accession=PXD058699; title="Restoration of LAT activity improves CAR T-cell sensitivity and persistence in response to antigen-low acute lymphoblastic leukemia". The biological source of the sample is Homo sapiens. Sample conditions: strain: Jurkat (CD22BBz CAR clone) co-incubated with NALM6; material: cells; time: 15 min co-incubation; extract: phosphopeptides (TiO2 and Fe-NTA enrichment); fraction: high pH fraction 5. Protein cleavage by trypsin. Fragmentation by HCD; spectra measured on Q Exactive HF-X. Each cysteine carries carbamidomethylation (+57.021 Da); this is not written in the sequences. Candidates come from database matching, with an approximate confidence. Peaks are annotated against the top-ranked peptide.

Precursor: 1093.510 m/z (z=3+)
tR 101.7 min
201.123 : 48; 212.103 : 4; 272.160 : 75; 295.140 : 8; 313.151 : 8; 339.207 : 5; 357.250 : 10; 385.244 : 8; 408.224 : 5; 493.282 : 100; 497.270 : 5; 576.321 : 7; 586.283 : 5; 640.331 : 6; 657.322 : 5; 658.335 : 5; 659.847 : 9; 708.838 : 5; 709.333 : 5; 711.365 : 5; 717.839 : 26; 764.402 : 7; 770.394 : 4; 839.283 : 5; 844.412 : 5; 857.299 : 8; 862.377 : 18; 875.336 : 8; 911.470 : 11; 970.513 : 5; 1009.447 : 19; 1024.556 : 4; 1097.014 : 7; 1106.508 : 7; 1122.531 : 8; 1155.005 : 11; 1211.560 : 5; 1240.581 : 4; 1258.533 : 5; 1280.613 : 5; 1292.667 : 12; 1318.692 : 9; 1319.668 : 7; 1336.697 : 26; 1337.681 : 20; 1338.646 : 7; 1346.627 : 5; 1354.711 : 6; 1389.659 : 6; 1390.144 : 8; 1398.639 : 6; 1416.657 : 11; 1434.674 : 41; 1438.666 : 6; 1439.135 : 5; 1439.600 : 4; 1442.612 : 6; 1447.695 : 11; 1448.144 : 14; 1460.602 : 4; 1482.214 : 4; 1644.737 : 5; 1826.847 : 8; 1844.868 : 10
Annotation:
y3 +GTR[Label:13C(6)] 339.207
y5 +PG 493.282
y8 +STT[Phospho] 862.377
y9 +F 1009.447
y10 +L 1122.531
y12 +GT 1280.613
y14 +PG 1434.674
y14²⁺ 717.839
y21²⁺ 1155.005
y22²⁺ +L 1211.560
y25²⁺ +AAQ 1346.627
b2 +TV 201.123
b3 +A 272.160
b4 +I 385.244
b7 +SDA 658.335
b10 +AQL 970.513
b13 +PHD 1319.668
b17 1844.868
y6-H3PO4 576.321
y8-H3PO4 764.402
y9-H3PO4 911.470
y10-H3PO4 1024.556
y14-H3PO4 1336.697
y14-H2O 1416.657
y14-H2O²⁺ 708.838
y14-NH3²⁺ 709.333
y27-H3PO4²⁺ 1398.639
y27-NH3²⁺ 1439.135
b7-H2O 640.331
b8-H2O 711.365
b17-H2O 1826.847
a4 357.250
PGG internal 212.103
TPGG internal 313.151
Best candidate: TVAISDAAQLPHDYCTTPGGTLFSTT[Phospho]PGGTR[Label:13C(6)], 0.90 or TVAISDAAQLPHDYCTTPGGTLFS[Phospho]TTPGGTR[Label:13C(6)], 0.05
Positional isomers that this scan does not fully resolve.
Mods: phosphorylation on T26 and a heavy SILAC label on R31
Formula: C131[13C]6H215N38O51PS
Theoretical neutral mass: 3277.5058 Da
Intensity explained: 71%
Cleavages seen: 15 of 30
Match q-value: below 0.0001
Source protein: Eukaryotic translation initiation factor 4E-binding protein 2 (EIF4EBP2, Q13542)
Location: 21-51
Species: Homo sapiens
Precursor neutral mass: 3277.508 Da